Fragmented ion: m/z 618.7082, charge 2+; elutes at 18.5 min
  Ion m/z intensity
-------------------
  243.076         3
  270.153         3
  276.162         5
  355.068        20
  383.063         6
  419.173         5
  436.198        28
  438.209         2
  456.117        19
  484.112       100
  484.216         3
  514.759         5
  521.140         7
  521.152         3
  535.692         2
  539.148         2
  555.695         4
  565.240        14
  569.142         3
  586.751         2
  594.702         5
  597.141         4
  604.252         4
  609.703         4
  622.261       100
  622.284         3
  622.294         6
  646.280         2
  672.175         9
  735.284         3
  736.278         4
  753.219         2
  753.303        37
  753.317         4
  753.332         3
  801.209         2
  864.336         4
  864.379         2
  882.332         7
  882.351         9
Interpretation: [-17.0265]-QY[+79.9663]EMGEC[+57.0215]TR
Certainty: very high, 99%
Modifications: cyclisation to pyroglutamate on the N-terminus, phosphorylation on Y2 and carbamidomethylation on C7
Molecular formula: C46H70N13O21PS2
Calculated monoisotopic mass: 1235.3988 Da
Precursor mass error: +2.4 ppm
Bonds covered: 5 of 8
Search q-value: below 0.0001
Measured neutral mass: 1235.402 Da
Order not shown by the fragments: Q1-Y2, C7-R9
Peak assignments:
b2: 355.068
y3-NH3: 419.173
y3: 436.198
a3: 456.117
b3: 484.112
y4: 565.240
b4-H2O: 597.141
y5-H2O: 604.252
p-H2O(2+): 609.703
y5: 622.261
b5: 672.175
y6-H2O: 735.284
y6-NH3: 736.278
y6: 753.303
b6: 801.209
y7-H2O: 864.336
y7: 882.351

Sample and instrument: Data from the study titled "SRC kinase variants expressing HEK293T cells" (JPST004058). The sample is from Homo sapiens. Sample details: strain: HEK293T; material: cell lysate; extract: TiO2 phosphopeptide enrichment. Peptides were produced with trypsin as the protease.